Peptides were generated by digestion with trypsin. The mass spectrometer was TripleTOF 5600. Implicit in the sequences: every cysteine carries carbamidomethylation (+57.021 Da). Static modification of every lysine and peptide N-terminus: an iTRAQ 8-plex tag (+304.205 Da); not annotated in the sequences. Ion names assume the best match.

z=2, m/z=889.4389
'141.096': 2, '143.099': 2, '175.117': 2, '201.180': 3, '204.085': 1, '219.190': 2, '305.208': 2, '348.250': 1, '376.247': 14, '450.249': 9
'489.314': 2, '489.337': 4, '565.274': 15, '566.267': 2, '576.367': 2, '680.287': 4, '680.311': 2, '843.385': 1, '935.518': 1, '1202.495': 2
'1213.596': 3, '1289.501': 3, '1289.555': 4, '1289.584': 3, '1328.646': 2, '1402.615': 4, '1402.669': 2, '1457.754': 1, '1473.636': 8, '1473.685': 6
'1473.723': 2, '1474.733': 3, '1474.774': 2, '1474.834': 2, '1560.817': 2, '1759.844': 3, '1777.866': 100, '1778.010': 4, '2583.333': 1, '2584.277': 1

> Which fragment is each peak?
m/z 175.117: y1
m/z 450.249: y3
m/z 565.274: y4
m/z 680.311: y5
m/z 1202.495: y10
m/z 1289.555: y11
m/z 1402.615: y12
m/z 376.247: b1
m/z 489.337: b2
m/z 576.367: b3
m/z 935.518: b7
m/z 1213.596: b9
m/z 1328.646: b10
m/z 348.250: a1
m/z 1777.866: prec

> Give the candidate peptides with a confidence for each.
AISSSNAYN[Deamidated]DQFR
Assignment confidence: secure

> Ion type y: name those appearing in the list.
y1, y3, y4, y5, y10, y11 and y12.